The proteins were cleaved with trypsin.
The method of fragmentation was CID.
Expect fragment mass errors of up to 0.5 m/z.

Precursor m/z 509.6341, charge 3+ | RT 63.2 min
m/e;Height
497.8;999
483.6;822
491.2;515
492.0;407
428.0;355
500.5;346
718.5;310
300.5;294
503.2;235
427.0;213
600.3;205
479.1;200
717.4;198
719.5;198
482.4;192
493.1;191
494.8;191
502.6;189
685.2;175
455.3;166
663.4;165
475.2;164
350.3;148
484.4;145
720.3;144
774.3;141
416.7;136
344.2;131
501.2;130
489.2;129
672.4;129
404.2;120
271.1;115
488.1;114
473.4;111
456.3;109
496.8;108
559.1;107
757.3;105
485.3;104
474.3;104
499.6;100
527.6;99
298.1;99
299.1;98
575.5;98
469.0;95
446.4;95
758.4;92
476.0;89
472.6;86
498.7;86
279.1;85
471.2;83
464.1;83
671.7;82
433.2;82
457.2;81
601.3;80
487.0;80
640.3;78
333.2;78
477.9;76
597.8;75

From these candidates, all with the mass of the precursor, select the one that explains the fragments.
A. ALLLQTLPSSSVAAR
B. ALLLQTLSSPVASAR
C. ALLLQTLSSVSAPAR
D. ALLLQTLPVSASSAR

ALLLQTLSSPVASAR, candidate B. Count of matched b and y ions: 8 for A, 12 for B, 10 for C and 8 for D.

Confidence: very strong
Fragment matches:
298.1 → b3
333.2 → y3
344.2 → y7^2
404.2 → y4
494.8 → y10^2
503.2 → y5
559.1 → y11^2
597.8 → b12^2
600.3 → y6
601.3 → y6+i
640.3 → b6
774.3 → y8